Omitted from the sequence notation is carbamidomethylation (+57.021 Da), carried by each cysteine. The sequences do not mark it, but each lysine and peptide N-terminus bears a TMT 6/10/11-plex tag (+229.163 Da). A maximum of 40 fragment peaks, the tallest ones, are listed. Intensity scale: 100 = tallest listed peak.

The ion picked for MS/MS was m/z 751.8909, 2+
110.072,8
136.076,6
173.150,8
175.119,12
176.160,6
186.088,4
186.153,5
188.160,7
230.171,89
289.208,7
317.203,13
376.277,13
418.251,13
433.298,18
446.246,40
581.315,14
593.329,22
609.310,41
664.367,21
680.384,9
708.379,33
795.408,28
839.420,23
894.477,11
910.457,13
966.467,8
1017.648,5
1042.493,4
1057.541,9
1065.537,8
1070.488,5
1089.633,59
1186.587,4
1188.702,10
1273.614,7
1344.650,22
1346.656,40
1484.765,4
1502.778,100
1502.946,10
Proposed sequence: SEYVMACGK, probability 99%
Mods: only the fixed ones | Molecular formula: C59[13C]8H109N13[15N]2O19S2 | Share of listed intensity explained: 71% | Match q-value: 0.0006 | Protein: Microprocessor complex subunit DGCR8 (DGCR8, Q8WYQ5) | Taxon: Homo sapiens
Ions assigned: imm Y 136.076, cleaved tag 230.171, a1 289.208, b1 317.203, y1 376.277, a2 418.251, y2 433.298, b2 446.246, a3 581.315, y3 593.329, b3 609.310, y4 664.367, a4 680.384, b4 708.379, y5 795.408, b5 839.420, y6 894.477, b6 910.457, a7 1042.493, y7 1057.541, b7 1070.488, y8 1186.587, precursor 1502.778

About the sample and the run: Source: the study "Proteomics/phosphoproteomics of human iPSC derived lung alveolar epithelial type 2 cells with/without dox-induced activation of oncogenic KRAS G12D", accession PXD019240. The sample material stems from Homo sapiens. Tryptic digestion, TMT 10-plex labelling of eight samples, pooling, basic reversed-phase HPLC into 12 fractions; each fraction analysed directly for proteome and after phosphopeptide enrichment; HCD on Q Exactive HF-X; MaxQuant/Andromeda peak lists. Sample details: strain: iPSC line with NKX2-1 GFP and SFTPC tdTomato reporters; material: iPSC-derived alveolar epithelial type 2 cells; genotype: doxycycline-inducible KRAS G12D in AAVS1; extract: whole proteome; tmt mix: doxycycline vs vehicle. Digestion of the proteins employed trypsin. Which instrument? Q Exactive HF-X. Multiply charged fragments may be listed at their singly charged m/z, since the data were charge-deconvoluted.